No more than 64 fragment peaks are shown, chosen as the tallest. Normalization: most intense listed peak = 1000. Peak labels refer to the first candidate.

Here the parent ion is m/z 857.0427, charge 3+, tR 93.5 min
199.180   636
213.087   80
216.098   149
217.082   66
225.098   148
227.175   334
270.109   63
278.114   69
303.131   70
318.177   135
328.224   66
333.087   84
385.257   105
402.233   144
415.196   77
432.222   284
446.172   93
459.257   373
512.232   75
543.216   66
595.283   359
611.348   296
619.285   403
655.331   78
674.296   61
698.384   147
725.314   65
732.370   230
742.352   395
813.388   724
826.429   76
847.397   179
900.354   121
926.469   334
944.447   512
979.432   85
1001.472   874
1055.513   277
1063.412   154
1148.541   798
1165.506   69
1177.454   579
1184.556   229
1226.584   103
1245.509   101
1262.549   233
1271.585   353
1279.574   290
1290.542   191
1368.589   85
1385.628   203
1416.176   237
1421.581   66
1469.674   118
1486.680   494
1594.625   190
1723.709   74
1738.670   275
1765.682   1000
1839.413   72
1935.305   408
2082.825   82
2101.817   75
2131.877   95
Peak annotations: 402.233 y4, 459.257 y5, 619.285 y6, 732.370 y7, 847.397 y8, 944.447 y9, 1001.472 y10, 1148.541 y11, 1279.574 y12, 512.232 b4, 900.354 b8, 1063.412 b9, 1177.454 b10, 1290.542 b11, 1421.581 b12, 415.196 y8-H2O 2+, 1262.549 y12-NH3, 270.109 GPD internal, 446.172 DIC[Carbamidomethyl]G internal
First choice: KDMHGDSEYNIMFGPDIC[Carbamidomethyl]GPGTK [almost certain, 99%]
Explained intensity: 37% | Backbone bonds with an ion: 13 of 22 | Source protein: Calreticulin (Calr, P18418) | Taxon: Rattus norvegicus | Neutral mass: 2568.106 Da | Order taken from the database: K1-H4, G5-E8, P20-K23

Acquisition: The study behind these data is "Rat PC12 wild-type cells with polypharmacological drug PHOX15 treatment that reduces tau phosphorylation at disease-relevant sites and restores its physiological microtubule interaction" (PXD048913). The sample material stems from Rattus norvegicus. The peptides come from proteins digested with trypsin. Measurements were performed with Q Exactive as the instrument.